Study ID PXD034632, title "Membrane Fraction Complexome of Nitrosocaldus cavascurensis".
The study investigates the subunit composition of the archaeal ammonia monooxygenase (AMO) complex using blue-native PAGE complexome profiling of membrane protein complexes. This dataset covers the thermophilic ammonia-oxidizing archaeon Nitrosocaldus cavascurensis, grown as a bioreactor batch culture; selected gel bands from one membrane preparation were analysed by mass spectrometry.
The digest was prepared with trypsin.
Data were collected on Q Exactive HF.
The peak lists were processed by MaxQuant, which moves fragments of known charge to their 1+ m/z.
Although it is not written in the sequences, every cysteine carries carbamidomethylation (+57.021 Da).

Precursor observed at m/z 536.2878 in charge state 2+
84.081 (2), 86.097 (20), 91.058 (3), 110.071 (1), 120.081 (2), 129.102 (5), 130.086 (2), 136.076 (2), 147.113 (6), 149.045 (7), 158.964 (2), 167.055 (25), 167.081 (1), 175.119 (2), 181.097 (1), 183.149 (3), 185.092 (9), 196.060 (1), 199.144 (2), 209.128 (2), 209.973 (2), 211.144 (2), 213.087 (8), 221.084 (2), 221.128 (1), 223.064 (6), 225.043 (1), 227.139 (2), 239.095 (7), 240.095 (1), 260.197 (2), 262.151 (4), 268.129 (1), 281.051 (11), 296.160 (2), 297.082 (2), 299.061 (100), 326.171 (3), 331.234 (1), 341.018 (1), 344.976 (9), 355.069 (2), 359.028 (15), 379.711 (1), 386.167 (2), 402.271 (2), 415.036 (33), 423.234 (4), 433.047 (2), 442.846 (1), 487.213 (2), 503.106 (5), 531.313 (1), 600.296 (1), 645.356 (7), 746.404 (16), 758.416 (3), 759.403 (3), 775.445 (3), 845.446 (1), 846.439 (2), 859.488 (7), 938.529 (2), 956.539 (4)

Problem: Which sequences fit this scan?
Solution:
1. DPLTNEAAIK 0.99

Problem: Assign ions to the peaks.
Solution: 84.081 is imm(K-17); 86.097 is imm(L/I); 129.102 is y1-18; 130.086 is y1-17; 147.113 is y1; 185.092 is a2; 213.087 is b2; 260.197 is y2; 326.171 is b3; 331.234 is y3; 386.167 is int(NEAA); 402.271 is y4; 531.313 is y5; 645.356 is y6; 746.404 is y7; 859.488 is y8; 938.529 is y9-18; 956.539 is y9

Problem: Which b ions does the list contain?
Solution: b2 and b3.

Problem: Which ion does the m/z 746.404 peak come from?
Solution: m/z 746.404 is assigned as y7, that is, the last 7 residues (TNEAAIK), charge 1+.

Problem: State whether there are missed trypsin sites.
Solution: There are none.